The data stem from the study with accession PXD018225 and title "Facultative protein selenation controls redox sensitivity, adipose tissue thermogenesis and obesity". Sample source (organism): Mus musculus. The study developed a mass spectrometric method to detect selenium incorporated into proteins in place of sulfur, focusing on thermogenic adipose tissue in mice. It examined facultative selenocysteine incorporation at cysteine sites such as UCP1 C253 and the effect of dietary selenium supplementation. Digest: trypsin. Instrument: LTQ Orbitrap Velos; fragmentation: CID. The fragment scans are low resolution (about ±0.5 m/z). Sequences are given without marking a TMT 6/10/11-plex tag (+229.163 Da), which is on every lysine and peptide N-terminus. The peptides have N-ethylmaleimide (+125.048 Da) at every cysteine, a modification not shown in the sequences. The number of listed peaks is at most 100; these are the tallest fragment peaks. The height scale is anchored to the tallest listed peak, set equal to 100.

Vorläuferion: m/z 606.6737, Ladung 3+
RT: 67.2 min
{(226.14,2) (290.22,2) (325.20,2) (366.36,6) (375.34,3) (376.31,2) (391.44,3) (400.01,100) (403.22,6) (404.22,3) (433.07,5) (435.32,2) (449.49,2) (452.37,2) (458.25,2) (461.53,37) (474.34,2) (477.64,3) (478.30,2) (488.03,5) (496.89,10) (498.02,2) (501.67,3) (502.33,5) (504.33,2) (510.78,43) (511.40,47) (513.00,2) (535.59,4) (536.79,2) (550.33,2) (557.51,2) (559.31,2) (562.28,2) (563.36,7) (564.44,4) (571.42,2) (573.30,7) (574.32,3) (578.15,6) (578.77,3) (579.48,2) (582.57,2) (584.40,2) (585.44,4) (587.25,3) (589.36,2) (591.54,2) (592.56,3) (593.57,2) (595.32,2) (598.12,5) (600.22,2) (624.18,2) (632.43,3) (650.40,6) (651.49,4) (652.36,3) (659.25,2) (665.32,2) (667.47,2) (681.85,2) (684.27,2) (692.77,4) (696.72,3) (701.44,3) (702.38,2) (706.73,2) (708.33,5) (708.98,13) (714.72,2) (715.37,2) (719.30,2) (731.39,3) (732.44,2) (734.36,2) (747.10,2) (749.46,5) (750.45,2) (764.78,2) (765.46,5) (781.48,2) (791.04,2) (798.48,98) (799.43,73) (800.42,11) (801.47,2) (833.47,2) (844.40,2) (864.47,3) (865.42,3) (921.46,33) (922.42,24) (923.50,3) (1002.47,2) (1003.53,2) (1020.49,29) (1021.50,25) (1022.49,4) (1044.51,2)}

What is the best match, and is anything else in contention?
AYVSVDGVPQGILDR
How sure: 0.99

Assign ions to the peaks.
403.22 y3+ | 573.30 y5+ | 701.44 y6+ | 798.48 y7+ | 400.01 y7++ | 563.36 b3+ | 650.40 b4+ | 749.46 b5+ | 864.47 b6+ | 921.46 b7+ | 461.53 b7++ | 1020.49 b8+ | 510.78 b8++ | 731.39 b5-H2O+ | 574.32 y5+ isotope | 750.45 b5+ isotope | 922.42 b7+ isotope

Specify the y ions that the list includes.
y3, y5, y6 and y7.

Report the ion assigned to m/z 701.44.
The signal at m/z 701.44 corresponds to y6+, namely the last 6 residues (QGILDR), charge 1+.

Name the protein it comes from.
Beta-galactosidase (Glb1, P23780), residues 445 to 459 (shared; other genes: 2).

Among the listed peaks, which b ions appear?
b3, b4, b5, b6, b7 and b8.